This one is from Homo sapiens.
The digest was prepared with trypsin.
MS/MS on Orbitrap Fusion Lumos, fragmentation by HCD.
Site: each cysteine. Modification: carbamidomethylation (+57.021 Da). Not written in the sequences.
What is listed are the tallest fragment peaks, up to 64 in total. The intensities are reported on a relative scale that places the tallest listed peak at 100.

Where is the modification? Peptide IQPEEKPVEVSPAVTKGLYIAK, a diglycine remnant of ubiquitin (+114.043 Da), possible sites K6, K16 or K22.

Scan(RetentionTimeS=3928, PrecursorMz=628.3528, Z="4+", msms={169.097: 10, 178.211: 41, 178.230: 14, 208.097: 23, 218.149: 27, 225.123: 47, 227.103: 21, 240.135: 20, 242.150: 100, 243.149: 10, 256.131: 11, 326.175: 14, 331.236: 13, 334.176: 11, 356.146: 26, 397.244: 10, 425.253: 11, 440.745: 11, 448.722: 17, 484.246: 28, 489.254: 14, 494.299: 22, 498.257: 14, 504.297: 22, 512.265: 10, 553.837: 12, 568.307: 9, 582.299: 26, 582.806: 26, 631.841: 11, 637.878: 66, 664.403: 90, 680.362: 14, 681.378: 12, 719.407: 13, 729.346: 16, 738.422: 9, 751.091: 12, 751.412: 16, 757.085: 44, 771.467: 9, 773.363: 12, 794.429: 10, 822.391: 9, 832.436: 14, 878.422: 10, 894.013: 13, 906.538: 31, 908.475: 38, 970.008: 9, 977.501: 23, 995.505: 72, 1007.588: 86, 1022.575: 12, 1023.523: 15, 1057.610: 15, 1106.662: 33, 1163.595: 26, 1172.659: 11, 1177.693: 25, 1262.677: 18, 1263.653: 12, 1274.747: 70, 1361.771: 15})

Checked against y2+ at 218.149, y4+ at 494.299 and y6+ at 664.403: K16 fits, no fit for K22. When tested against y11++ at 637.878, y8+ at 1007.588 and y11+ at 1274.747, the placement at K16 holds and the placement at K6 does not. The modification sits at K16, so the peptide is IQPEEKPVEVSPAVTK[+114.0429]GLYIAK.

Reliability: very high
Peak assignments: b2+ = 242.150, y6+ = 664.403, y8+ = 1007.588, y11+ = 1274.747, y11++ = 637.878, b2-NH3+ = 225.123, y20+++ = 757.085, y9+ = 1106.662, y7+ = 906.538, y2+ = 218.149, int. PEE = 356.146, y10+ = 1177.693, y4+ = 494.299, y8++ = 504.297, int. PE = 227.103, y12+ = 1361.771, int. PEEKPV = 680.362, y3+ = 331.236, y9++ = 553.837, int. SPA = 256.131, int. GLY = 334.176, b15-NH3++ = 794.429, int. PA = 169.097